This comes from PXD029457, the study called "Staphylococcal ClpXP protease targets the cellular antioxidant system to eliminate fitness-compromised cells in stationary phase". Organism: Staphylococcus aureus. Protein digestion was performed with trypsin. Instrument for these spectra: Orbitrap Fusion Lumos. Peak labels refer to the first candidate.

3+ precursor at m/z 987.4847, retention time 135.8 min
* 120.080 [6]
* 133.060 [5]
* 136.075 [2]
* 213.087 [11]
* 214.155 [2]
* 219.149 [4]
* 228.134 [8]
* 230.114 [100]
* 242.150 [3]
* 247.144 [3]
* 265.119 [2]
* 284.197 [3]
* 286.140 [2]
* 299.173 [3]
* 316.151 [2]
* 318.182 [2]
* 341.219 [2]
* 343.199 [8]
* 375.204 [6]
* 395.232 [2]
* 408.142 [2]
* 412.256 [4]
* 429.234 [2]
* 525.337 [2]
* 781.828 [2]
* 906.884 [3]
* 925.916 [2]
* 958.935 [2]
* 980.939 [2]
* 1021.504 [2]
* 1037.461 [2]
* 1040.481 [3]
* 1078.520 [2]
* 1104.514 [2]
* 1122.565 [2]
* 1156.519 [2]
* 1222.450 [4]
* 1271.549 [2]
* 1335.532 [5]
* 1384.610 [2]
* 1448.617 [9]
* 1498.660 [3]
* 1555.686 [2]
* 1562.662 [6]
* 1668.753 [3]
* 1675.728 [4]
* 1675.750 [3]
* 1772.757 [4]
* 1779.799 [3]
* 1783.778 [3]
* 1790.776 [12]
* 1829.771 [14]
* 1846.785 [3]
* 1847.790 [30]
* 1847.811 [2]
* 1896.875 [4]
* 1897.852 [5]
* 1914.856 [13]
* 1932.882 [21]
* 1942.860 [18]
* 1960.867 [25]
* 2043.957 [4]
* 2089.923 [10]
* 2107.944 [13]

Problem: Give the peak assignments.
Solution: 133.060 is y1+ +N | 230.114 is y2+ +P | 343.199 is y3+ +L | 408.142 is b3+ +YED | 1222.450 is b10+ | 1335.532 is b11+ +L | 1448.617 is b12+ +L | 1562.662 is b13+ +N | 781.828 is b13++ | 1675.728 is b14+ +L | 1790.776 is b15+ +D | 1847.790 is b16+ +G | 1960.867 is b17+ +I | 980.939 is b17++ | 2107.944 is b18+ +F | 213.087 is y2-NH3+ | 1384.610 is b12-CH4SO+ | 1498.660 is b13-CH4SO+ | 1772.757 is b15-H2O+ | 1783.778 is b16-CH4SO+ | 1829.771 is b16-H2O+ | 1896.875 is b17-CH4SO+ | 1942.860 is b17-H2O+ | 2089.923 is b18-H2O+ | 265.119 is a2+ | 1932.882 is a17+ | 214.155 is internal-QI-CO | 219.149 is internal-FV-CO | 228.134 is internal-LN | 242.150 is internal-QI | 247.144 is internal-FV | 284.197 is internal-IGL | 286.140 is internal-LDG | 299.173 is internal-QIG | 318.182 is internal-GIF | 341.219 is internal-LLN | 375.204 is internal-FVQ | 412.256 is internal-QIGL | 120.080 is F immonium | 136.075 is Y immonium

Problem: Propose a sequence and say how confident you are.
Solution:
1. YEDM[+15.9949]NTGEEHLLNLDGIFVQIGLLPN (98%)

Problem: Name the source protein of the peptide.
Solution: Alkyl hydroperoxide reductase subunit F (ACR79_09060, A0A2C6ML27), residues 418 to 443; it is shared, with other genes numbering 2.

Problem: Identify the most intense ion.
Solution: m/z 230.114 is labelled y2+, which refers to the last 2 residues (PN), charge 1+.

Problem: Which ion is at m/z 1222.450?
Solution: m/z 1222.450 is identified as b10+, representing the first 10 residues (YEDMNTGEEH), charge 1+.